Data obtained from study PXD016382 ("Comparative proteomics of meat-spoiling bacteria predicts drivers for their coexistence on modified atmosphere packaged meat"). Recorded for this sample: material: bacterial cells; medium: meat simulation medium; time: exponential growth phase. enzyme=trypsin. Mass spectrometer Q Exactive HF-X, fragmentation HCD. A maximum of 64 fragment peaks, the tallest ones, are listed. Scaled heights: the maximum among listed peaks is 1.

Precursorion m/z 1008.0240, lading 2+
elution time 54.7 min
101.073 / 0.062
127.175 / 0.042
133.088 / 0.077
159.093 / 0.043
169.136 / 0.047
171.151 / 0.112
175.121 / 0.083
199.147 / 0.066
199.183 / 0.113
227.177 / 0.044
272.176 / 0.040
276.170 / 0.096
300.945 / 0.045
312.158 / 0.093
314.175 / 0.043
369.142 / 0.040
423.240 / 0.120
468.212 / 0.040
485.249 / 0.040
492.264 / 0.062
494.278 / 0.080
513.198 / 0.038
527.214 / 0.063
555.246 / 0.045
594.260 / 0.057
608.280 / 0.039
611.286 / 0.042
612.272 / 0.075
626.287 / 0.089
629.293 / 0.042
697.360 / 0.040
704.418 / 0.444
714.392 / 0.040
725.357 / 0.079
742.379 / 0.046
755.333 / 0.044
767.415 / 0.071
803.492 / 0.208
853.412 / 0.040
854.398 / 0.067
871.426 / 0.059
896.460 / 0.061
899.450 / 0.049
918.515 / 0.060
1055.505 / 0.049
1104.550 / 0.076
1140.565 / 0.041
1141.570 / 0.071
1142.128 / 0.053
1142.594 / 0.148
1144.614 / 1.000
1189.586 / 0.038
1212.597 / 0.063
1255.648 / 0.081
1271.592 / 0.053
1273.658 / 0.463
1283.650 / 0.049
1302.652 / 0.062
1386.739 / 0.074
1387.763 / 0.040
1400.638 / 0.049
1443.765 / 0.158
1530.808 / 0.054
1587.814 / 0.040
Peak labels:
y1: 175.121
y2: 276.170
y3: 423.240
y4: 494.278
y6: 704.418
y7: 803.492
y8: 918.515
y10: 1144.614
y11: 1273.658
y12: 1386.739
y13: 1443.765
y14: 1530.808
y15: 1587.814
b2: 199.147
b3: 314.175
b7: 629.293
b8: 742.379
b9: 871.426
y11-H2O: 1255.648
b5-NH3: 468.212
b6-NH3: 555.246
b7-H2O: 611.286
b7-NH3: 612.272
b8-NH3: 725.357
b9-H2O: 853.412
b9-NH3: 854.398
a2: 171.151
a8: 714.392
int(DVP): 312.158
ID: VVDNGSGIEPEDVPLAFTR [near certain, 99%]
Modified residues: none | Elemental formula: C88H139N23O31 | Matched intensity: 66% | Backbone bonds with an ion: 15 of 18 | Precursor neutral mass: 2014.033 Da